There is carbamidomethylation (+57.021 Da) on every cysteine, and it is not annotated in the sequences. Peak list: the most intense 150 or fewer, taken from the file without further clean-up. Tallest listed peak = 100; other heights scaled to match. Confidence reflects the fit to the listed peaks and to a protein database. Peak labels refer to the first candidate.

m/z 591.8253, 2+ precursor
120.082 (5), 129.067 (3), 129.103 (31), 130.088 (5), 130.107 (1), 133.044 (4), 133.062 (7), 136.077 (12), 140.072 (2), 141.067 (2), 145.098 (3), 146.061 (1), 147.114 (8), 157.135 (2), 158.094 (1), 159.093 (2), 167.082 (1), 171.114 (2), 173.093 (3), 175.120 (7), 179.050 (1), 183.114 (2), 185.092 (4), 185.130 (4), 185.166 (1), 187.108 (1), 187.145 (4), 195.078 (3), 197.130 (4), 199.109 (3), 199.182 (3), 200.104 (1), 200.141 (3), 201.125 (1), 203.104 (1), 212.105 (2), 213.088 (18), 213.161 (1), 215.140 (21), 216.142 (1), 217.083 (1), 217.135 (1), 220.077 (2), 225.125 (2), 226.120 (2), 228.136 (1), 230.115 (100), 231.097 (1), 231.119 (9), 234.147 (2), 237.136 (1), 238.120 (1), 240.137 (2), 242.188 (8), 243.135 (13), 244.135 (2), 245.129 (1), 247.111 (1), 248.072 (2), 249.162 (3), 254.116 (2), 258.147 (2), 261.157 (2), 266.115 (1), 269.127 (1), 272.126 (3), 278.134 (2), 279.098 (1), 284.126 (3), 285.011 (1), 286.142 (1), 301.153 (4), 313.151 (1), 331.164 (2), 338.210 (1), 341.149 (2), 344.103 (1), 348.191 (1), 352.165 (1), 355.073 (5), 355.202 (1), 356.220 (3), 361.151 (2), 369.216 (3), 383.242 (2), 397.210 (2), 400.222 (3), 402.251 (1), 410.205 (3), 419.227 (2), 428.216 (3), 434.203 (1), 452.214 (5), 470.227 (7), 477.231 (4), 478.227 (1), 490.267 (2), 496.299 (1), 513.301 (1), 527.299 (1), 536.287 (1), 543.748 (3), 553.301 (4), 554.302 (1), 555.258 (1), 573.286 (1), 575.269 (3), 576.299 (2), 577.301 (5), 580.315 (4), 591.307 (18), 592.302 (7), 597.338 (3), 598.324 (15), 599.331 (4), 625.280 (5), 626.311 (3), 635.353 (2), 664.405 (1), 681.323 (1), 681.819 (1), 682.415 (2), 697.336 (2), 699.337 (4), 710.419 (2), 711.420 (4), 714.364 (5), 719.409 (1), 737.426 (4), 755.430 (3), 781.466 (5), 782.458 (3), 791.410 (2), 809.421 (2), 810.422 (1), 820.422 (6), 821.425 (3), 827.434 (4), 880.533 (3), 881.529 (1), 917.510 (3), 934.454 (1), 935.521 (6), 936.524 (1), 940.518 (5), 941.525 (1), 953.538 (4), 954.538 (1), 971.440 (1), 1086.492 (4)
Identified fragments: 133.06 (y(1) +N), 230.12 (y(2) +P), 331.16 (y(3) +T), 428.22 (y(4) +P), 699.34 (y(7) +PSS), 827.43 (y(8) +K), 940.52 (y(9) +I), 527.30 (y(10)^2 +I), 243.14 (b(2) +EI), 356.22 (b(3) +I), 755.43 (b(7)), 953.54 (b(9) +PT), 212.11 (y(2)-18), 213.09 (y(2)-17), 313.15 (y(3)-18), 410.21 (y(4)-18), 681.32 (y(7)-18), 809.42 (y(8)-18), 225.13 (b(2)-18), 338.21 (b(3)-18), 737.43 (b(7)-18), 369.22 (b(7)-18^2), 935.52 (b(9)-18), 215.14 (a(2)), 167.08 (int. PS-18), 171.11 (int. PT-28), 185.09 (int. PS), 199.11 (int. PT), 242.19 (int. IK), 254.12 (int. PSS-18), 272.13 (int. PSS), 286.14 (int. SPT), 400.22 (int. KPSS), 470.23 (int. PSSPT), 216.14 (a(2)+i), 231.12 (y(2)+i), 810.42 (y(8)-18+i), 936.52 (b(9)-18+i), 941.53 (y(9)+i), 954.54 (b(9)+i)
Ranking:
- EIIKPSSPTPN: 99%
Explained intensity: 44%; Measured neutral mass: 1181.636 Da; Order not shown by the fragments: P5-S7

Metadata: Sampled organism(s): Arabidopsis thaliana. The protease used was trypsin. Tandem mass spectra were obtained on Q Exactive.